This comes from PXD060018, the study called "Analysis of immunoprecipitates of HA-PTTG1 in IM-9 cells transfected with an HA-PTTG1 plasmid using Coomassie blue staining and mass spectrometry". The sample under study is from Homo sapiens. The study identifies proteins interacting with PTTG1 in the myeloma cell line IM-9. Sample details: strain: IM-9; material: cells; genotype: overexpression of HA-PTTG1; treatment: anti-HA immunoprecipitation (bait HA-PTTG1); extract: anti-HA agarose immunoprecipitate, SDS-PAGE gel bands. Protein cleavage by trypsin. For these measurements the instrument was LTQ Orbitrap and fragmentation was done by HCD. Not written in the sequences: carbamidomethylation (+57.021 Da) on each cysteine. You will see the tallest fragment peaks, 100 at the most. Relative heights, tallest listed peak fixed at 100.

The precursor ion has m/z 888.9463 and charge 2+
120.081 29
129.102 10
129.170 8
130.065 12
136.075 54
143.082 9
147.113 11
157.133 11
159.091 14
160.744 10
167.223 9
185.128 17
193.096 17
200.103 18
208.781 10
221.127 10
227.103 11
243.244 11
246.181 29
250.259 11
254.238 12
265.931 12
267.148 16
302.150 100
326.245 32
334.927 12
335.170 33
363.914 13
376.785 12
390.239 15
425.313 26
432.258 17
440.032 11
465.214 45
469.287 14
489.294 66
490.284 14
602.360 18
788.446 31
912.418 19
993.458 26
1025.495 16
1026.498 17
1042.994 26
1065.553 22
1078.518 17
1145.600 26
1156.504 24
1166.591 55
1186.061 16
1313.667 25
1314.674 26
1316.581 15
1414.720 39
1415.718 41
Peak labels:
y1 +K 147.113
y2 +V 246.181
y3 +W 432.258
y5 +IG 602.360
y6 +W 788.446
y8 +NY 1065.553
y9 +T 1166.591
y10 +F 1313.667
y11 +T 1414.720
b2 +AA 143.082
b3 +G 200.103
y1-H2O 129.102
imm(F) 120.081
imm(Y) 136.075
imm(W) 159.091
y10 13C 1314.674
y11 13C 1415.718
Proposed sequence: AAGYTFTNYWIGWVK
Confidence in the match: 90%
PTMs: none
Intensity explained: 37%
Bond coverage: 11 of 14
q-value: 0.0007
Order not shown by the fragments: N8-Y9, I11-G12